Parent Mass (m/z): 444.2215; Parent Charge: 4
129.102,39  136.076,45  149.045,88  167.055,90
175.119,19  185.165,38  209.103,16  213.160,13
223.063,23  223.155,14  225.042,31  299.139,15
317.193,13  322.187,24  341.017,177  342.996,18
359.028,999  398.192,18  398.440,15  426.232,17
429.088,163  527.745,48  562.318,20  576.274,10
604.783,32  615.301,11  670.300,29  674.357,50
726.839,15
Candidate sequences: {"IAHIMGPPDRCEHAAR": "probable"}
Modified residues: none
Formula: C74H120N26O21S2
Backbone bonds with an ion: 8 of 15
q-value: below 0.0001
From protein: Far upstream element-binding protein 2 (KHSRP, Q92945)
Position in protein: 369-384
Neutral mass: 1772.857 Da
Peak assignments: y(1) +R 175.119 | y(3) +AA 317.193 | y(9)^2+ 527.745 | y(10)^2+ +P 576.274 | y(11)^2+ +G 604.783 | y(12)^2+ +M 670.300 | y(13)^2+ +I 726.839 | y(14)^4+ +H 398.192 | b(3) +IAH 322.187 | y(14)^4+ isotope 398.440

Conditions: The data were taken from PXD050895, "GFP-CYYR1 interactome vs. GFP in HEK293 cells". The sample derives from Homo sapiens. Sample conditions: strain: HEK293; material: cell lysate; extract: GFP-Trap affinity pull-down. Peptides were produced with trypsin as the protease. Data were collected with HCD fragmentation on Q Exactive HF-X.